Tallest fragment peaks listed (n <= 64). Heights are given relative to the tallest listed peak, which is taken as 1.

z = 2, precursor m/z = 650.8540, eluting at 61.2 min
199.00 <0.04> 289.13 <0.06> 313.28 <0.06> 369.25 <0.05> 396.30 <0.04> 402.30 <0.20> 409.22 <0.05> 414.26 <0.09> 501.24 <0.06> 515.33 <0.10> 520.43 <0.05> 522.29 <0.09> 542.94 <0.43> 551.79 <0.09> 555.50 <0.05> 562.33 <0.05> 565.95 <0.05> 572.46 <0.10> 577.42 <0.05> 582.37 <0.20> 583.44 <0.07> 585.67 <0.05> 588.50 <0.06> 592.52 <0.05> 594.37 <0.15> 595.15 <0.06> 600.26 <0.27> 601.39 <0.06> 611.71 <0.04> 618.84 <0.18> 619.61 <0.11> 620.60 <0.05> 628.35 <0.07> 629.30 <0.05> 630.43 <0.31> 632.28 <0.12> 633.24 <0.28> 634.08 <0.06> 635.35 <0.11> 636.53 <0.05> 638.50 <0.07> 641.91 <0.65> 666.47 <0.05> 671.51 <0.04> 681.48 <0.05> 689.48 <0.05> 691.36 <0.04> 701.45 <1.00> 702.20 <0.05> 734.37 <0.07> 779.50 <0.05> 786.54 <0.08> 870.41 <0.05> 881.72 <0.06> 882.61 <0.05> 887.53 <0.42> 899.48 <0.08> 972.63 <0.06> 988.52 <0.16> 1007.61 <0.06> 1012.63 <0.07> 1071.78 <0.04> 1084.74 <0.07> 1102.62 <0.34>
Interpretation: VVNTWADIINR
Probability: 0.99
Other contenders: none
Theoretical neutral mass: 1299.6935 Da
Error: -0.1 ppm
Intensity explained: 63%
Observed mass: 1299.693 Da
Stretches of unproven order: N10-R11
Annotated peaks: 289.13 [y2], 313.28 [b3], 396.30 [b4-H2O], 402.30 [y3], 414.26 [b4], 515.33 [y4], 542.94 [y9-H2O++], 551.79 [y9++], 572.46 [a5], 582.37 [b5-H2O], 600.26 [b5], 630.43 [y5], 641.91 [precursor-H2O++], 671.51 [b6], 701.45 [y6], 786.54 [b7], 870.41 [y7-NH3], 887.53 [y7], 899.48 [b8], 988.52 [y8], 1012.63 [b9], 1102.62 [y9]

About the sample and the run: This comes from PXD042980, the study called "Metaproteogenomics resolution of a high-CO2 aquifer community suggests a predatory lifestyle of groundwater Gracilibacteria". Experimental condition: organism: groundwater microbial community; material: filtered groundwater biomass; setting: high-CO2 cold-water geyser groundwater; extract: SDS protein extract, in-gel tryptic digest. Proteolytic enzyme: trypsin. Instrument = LTQ Orbitrap Elite; fragmentation = CID. MS2 resolution: low (0.5 m/z tolerance).